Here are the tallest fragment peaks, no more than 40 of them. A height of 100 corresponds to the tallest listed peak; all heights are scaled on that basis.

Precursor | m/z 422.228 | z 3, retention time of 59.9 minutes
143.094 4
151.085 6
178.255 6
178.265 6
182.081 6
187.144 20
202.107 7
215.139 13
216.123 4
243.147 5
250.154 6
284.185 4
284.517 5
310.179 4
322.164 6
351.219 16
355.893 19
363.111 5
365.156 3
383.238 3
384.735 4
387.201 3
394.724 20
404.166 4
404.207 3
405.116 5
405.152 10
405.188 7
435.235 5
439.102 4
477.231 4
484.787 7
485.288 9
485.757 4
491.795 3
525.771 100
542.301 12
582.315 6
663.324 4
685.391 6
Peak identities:
  525.771 y8(2+)
  187.144 a2
  394.724 y6(2+)
  215.139 b2
  542.301 b9(2+)
  582.315 y9(2+)
  182.081 y1
  477.231 b4
  485.757 b8(2+)
Assignment: TLFDSRHLLY
Est. probability: 99%
Could also be: none in contention
PTMs: none; Calculated monoisotopic mass: 1263.6612 Da; Protein match: Neurofibromin (NF1, P21359); Stretches of unproven order: F3-D4, S5-L8

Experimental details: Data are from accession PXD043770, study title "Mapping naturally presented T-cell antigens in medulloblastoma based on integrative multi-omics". The sample was prepared from Homo sapiens. Sample conditions: material: brain tumor tissue; clinical group: medulloblastoma; extract: HLA class I immunoprecipitation (W6/32). Protease digestion: not performed. Fragmentation was carried out by CID, with Orbitrap Fusion Lumos as the instrument.